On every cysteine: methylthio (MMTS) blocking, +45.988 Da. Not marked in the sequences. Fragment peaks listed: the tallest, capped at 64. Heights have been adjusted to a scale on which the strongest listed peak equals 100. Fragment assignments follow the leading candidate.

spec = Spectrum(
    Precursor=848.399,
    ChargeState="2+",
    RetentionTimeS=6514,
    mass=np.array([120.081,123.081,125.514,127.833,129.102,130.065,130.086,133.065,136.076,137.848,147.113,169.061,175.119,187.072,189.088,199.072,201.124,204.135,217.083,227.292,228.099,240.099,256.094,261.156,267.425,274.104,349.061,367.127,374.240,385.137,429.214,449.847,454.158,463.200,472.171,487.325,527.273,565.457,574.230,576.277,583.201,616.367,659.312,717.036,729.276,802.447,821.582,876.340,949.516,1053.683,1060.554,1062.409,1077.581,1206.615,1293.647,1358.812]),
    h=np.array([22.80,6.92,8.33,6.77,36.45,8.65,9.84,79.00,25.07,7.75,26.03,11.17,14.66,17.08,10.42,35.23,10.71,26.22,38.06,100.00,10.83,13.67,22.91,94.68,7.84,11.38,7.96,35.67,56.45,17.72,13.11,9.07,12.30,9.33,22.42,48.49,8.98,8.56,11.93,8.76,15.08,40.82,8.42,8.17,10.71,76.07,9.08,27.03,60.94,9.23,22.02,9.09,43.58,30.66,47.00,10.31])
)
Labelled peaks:
  147.11 y1 +K
  204.14 y2 +G
  261.16 y3 +G
  374.24 y4 +L
  487.33 y5 +L
  616.37 y6 +E
  802.45 y7 +W
  949.52 y8 +F
  1077.58 y9 +Q
  1206.62 y10 +E
  1293.65 y11 +S
  187.07 b2 +EG
  274.10 b3 +S
  129.10 y1-H2O
  130.09 y1-NH3
  1060.55 y9-NH3
  169.06 b2-H2O
  256.09 b3-H2O
  385.14 b4-H2O
  472.17 b5-H2O
  729.28 b7-H2O
  876.34 b8-H2O
  1062.41 b9-H2O
  189.09 internal SE-CO
  199.07 internal SE-H2O
  217.08 internal SE
  429.21 internal WEL
  463.20 internal FWE
  120.08 immonium F
First choice: EGSESEQFWELLGGK - secure, 99%
Elemental formula: C75H110N18O27
Calculated mass: 1694.7788 Da
Backbone bonds with an ion: 13 of 14
Residues the ladder does not order: E1-G2

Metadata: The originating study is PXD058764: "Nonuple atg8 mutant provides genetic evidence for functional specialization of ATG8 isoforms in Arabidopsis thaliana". The sample originates from Arabidopsis thaliana. Sample conditions: strain: Col-0; material: seedlings, 7-day-old; extract: streptavidin pull-down of biotinylated proteins, on-bead trypsin digest. Digest: trypsin. Note that the data were acquired on Orbitrap Exploris 480 with HCD fragmentation.